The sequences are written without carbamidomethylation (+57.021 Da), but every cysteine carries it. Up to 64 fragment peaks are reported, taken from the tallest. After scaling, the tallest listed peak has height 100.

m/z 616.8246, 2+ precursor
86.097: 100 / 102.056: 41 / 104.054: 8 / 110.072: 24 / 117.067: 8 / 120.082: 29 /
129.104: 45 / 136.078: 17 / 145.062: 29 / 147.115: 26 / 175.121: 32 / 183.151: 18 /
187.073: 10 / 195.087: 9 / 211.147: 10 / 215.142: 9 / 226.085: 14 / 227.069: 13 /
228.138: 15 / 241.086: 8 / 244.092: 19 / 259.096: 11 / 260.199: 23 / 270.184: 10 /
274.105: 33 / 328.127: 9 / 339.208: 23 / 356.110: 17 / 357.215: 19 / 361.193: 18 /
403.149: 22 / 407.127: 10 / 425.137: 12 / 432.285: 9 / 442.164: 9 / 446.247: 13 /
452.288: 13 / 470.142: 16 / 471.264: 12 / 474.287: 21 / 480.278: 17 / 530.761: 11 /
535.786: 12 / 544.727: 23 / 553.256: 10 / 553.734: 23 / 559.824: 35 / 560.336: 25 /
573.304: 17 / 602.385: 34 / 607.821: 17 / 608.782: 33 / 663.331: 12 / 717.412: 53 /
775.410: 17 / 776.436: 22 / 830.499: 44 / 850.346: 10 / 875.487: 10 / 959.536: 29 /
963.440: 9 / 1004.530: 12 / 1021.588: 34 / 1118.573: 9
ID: SGEELDKLWR
How sure: 99%
Not ruled out: n/a
Mods: none | Molecular formula: C54H85N15O18 | Monoisotopic mass: 1231.6197 Da | Mass error: +12.1 ppm | Bond coverage: 9 of 9 | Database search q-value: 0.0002 | Taxon: Homo sapiens | Precursor neutral mass: 1231.635 Da | Specificity: one end was not made by the enzyme
Fragment matches:
L/I immonium: 86.097
E immonium: 102.056
a2+: 117.067
b2+: 145.062
y1+: 175.121
b3+: 274.105
internal-LDK: 357.215
y2+: 361.193
b4+: 403.149
y7-H2O++: 471.264
y3+: 474.287
y7++: 480.278
y8-H2O++: 535.786
y9++: 573.304
y4+: 602.385
p-H2O++: 607.821
y5+: 717.412
y6+: 830.499
y7+: 959.536

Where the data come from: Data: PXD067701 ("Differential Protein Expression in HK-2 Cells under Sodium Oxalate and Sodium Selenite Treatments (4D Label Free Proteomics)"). Sample species: Homo sapiens. Sample conditions: strain: HK-2; material: cells. Proteins were subjected to digestion with trypsin. Data were collected with HCD fragmentation on Q Exactive.